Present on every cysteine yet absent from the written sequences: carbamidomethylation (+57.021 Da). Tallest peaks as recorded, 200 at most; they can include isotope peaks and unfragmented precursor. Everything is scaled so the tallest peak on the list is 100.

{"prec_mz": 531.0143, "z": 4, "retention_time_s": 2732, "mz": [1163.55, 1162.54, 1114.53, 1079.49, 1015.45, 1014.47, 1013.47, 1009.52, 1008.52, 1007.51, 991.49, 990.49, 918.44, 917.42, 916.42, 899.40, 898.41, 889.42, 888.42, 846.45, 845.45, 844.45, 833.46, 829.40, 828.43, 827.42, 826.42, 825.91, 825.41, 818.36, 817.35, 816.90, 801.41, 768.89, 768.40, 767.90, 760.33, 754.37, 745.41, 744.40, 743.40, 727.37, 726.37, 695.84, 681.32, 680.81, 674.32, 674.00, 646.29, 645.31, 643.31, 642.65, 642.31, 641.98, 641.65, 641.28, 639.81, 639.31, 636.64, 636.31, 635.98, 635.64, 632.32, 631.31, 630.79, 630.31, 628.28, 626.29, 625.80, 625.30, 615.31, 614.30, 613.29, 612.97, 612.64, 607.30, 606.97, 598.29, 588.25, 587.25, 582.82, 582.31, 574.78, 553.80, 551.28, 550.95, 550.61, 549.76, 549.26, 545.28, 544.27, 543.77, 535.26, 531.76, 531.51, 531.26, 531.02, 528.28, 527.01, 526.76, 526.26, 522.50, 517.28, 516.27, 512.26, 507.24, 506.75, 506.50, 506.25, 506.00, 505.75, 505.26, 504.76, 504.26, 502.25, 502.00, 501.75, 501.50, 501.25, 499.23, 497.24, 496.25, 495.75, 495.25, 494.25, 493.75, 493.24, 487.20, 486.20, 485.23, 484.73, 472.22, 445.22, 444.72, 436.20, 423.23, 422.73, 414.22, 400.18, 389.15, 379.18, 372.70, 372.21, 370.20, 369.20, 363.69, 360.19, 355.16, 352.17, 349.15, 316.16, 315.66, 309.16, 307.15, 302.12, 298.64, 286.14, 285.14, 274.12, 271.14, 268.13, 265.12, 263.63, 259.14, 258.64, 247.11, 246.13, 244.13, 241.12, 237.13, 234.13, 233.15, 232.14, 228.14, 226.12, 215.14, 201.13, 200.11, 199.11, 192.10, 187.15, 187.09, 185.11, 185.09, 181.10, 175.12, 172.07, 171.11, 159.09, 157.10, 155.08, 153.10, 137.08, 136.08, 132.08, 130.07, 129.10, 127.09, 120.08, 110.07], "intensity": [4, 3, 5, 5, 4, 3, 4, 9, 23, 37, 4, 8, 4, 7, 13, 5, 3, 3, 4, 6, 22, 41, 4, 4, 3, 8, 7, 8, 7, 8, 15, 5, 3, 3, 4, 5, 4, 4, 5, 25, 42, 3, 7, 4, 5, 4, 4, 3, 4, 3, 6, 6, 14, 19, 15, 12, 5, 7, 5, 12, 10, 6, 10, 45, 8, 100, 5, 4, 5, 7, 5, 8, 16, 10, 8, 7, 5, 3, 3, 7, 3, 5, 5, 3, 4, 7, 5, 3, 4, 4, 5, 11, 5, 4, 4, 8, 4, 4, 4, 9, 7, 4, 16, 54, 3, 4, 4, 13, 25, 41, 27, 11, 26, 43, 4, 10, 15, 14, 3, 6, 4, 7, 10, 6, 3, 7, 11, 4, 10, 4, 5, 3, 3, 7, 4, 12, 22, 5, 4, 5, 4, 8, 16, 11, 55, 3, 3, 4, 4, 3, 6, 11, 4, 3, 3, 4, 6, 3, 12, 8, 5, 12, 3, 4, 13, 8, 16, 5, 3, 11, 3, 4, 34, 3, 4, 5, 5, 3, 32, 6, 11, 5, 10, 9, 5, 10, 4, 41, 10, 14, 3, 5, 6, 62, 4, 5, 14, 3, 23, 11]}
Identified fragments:
175.12	y1
232.14	y2
369.20	y3
185.11	y3^2
516.27	y4
258.64	y4^2
630.31	y5
315.66	y5^2
743.40	y6
372.21	y6^2
844.45	y7
422.73	y7^2
1007.51	y8
504.26	y8^2
553.80	y9^2
767.90	y13^2
512.26	y13^3
825.41	y14^2
550.61	y14^3
612.64	y15^3
641.65	y16^3
674.00	y17^3
505.75	y17^4
199.11	b2
286.14	b3
472.22	b4
587.25	b5
1015.45	b9
1114.53	b10
352.17	y3-NH3
613.29	y5-NH3
307.15	y5-NH3^2
726.37	y6-NH3
363.69	y6-NH3^2
827.42	y7-NH3
414.22	y7-NH3^2
990.49	y8-NH3
495.25	y8-H2O^2
495.75	y8-NH3^2
545.28	y9-NH3^2
816.90	y14-NH3^2
181.10	b2-H2O
268.13	b3-H2O
499.23	b9-H2O^2
549.26	b10-NH3^2
680.81	b12-H2O^2
171.11	a2
526.76	p-NH3^4
531.02	p^4
129.10	internal GV-CO
157.10	internal GV
172.07	internal NG
185.09	internal PS
187.15	internal TL-CO
215.14	internal TL
228.14	internal LN
237.13	internal YT-CO
244.13	internal DK
246.13	internal SW-CO
247.11	internal YT-H2O
265.12	internal YT
271.14	internal NGV
274.12	internal SW
285.14	internal FH
302.12	internal WD
389.15	internal SWD
400.18	internal ENGV
486.20	internal PSWD
614.30	internal PSWDK
110.07	imm(H)
120.08	imm(F)
136.08	imm(Y)
159.09	imm(W)
137.08	imm(Y) 13C
200.11	b2 13C
233.15	y2 13C
259.14	y4^2 13C
316.16	y5^2 13C
370.20	y3 13C
372.70	y6^2 13C
423.23	y7^2 13C
487.20	internal PSWD 13C
496.25	y8-NH3^2 13C
504.76	y8^2 13C
505.26	y8^2 13C2
506.00	y17^4 13C
506.25	y17^4 13C2
506.50	y17^4 13C3
517.28	y4 13C
527.01	p-NH3^4 13C
531.26	p^4 13C
531.51	p^4 13C2
531.76	p^4 13C3
549.76	b10-NH3^2 13C
550.95	y14^3 13C
551.28	y14^3 13C2
588.25	b5 13C
612.97	y15^3 13C
631.31	y5 13C
632.32	y5 13C2
641.98	y16^3 13C
642.31	y16^3 13C2
642.65	y16^3 13C3
674.32	y17^3 13C
681.32	b12-H2O^2 13C
727.37	y6-NH3 13C
744.40	y6 13C
745.41	y6 13C2
768.40	y13^2 13C
768.89	y13^2 13C2
825.91	y14^2 13C
826.42	y14^2 13C2
828.43	y7-NH3 13C
845.45	y7 13C
846.45	y7 13C2
991.49	y8-NH3 13C
1008.52	y8 13C
1009.52	y8 13C2
ID: TPSWDKENGVYTLNFHGR
Posterior probability: 0.99
Alternative assignments: none
PTMs: none
Molecular formula: C95H137N27O29
Calculated mass: 2120.0076 Da
Precursor mass error: +9.7 ppm
Source protein: Tubby-related protein 2 (TULP2, O00295)
Residues: 449-466
Organism: Homo sapiens
Order not shown by the fragments: K6-G9

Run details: In terms of species, the sample is from Homo sapiens. Digest: trypsin. Fragmented by HCD.